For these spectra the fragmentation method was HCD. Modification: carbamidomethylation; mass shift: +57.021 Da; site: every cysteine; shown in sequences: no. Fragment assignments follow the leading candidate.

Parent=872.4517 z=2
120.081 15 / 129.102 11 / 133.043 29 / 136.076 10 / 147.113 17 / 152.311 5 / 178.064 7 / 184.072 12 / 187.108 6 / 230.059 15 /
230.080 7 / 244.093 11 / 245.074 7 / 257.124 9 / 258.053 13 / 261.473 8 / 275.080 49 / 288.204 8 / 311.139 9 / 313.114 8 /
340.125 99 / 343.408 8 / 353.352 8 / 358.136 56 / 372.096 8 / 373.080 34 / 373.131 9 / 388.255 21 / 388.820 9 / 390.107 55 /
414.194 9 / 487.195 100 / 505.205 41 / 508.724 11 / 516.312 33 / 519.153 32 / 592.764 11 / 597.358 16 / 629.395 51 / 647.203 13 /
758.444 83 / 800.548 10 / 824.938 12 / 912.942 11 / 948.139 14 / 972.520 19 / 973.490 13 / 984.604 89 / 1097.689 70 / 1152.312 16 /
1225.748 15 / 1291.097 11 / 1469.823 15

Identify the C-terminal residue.
K, lysine.

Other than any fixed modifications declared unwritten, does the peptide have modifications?
No modifications to list.

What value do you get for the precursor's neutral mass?
1742.889 Da; that is (m/z − 1.00728) times 2.

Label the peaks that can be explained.
| m/z | ion |
|---|---|
| 129.10 | y(1)-18 |
| 133.04 | a(1) |
| 147.11 | y(1) |
| 245.07 | internal DE |
| 257.12 | internal QQ |
| 258.05 | b(2)-17 |
| 275.08 | b(2) |
| 372.10 | b(3)-18 |
| 373.08 | b(3)-17 |
| 388.26 | y(3) |
| 390.11 | b(3) |
| 516.31 | y(4) |
| 519.15 | b(4) |
| 629.40 | y(5) |
| 647.20 | b(5) |
| 758.44 | y(6) |
| 984.60 | y(8) |
| 1097.69 | y(9) |
| 1225.75 | y(10) |
| 1469.82 | y(12) |

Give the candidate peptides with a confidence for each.
CNDEQLLLELQQIK (99%)

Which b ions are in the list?
b2, b3, b4 and b5.

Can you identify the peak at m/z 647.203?
m/z 647.203 corresponds to b(5), i.e. the first 5 residues (CNDEQ), charge 1+.